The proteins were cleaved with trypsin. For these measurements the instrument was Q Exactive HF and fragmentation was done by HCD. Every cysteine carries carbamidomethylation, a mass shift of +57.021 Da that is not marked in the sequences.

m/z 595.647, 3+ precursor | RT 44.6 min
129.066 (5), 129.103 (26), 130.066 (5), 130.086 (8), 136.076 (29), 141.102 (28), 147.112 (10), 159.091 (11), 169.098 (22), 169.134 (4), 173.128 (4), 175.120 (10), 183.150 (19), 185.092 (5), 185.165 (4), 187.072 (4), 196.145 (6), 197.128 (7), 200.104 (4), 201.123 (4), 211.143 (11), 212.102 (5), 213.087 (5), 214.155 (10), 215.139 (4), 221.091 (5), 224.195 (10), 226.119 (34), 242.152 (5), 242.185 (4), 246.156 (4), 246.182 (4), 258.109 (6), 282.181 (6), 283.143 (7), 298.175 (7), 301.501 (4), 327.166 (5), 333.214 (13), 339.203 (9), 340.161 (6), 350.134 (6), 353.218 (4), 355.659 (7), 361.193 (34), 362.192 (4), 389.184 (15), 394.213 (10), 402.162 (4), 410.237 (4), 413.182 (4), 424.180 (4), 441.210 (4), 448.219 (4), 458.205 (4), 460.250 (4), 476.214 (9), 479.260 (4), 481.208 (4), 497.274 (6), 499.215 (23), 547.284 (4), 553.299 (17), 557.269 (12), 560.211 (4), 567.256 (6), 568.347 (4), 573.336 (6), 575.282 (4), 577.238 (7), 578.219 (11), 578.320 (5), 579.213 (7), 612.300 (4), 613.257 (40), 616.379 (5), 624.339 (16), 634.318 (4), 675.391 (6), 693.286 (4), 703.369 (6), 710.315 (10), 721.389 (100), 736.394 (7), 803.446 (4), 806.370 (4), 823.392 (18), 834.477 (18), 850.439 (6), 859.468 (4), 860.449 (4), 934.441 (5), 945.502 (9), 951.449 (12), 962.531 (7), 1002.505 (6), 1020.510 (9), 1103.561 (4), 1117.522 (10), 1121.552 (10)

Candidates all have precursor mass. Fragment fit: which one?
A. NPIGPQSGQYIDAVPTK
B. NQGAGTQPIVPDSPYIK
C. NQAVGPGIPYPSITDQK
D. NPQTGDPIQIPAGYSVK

D fits best.

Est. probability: 99%
Fragment ions: {"721.39": "y7", "613.26": "b6", "361.19": "y7++", "226.12": "internal PQ", "136.08": "imm. Y", "141.10": "internal PA-CO", "129.10": "y1-H2O", "499.22": "internal PQTGD", "169.10": "internal PA", "183.15": "internal PI-CO", "823.39": "b8", "834.48": "y8", "553.30": "y5", "624.34": "y6", "389.18": "internal PAGY", "333.21": "y3", "951.45": "b9", "211.14": "internal PI", "710.32": "b7", "147.11": "y1", "214.16": "internal IQ-CO", "339.20": "internal PIQ", "476.21": "internal PAGYS", "945.50": "y9-NH3", "130.09": "y1-NH3", "962.53": "y9", "703.37": "y7-H2O", "282.18": "internal IPA", "340.16": "b3", "185.09": "internal DP-CO", "327.17": "internal PQT", "213.09": "internal DP", "242.15": "internal IQ", "212.10": "b2", "221.09": "internal GY", "578.32": "y11-NH3++", "129.07": "internal AG", "934.44": "b9-NH3", "441.21": "b4", "481.21": "b5-NH3", "402.16": "internal QTGD", "575.28": "internal PAGYSV", "693.29": "b7-NH3", "246.18": "y2", "424.18": "b4-NH3", "806.37": "b8-NH3", "410.24": "internal QIPA"}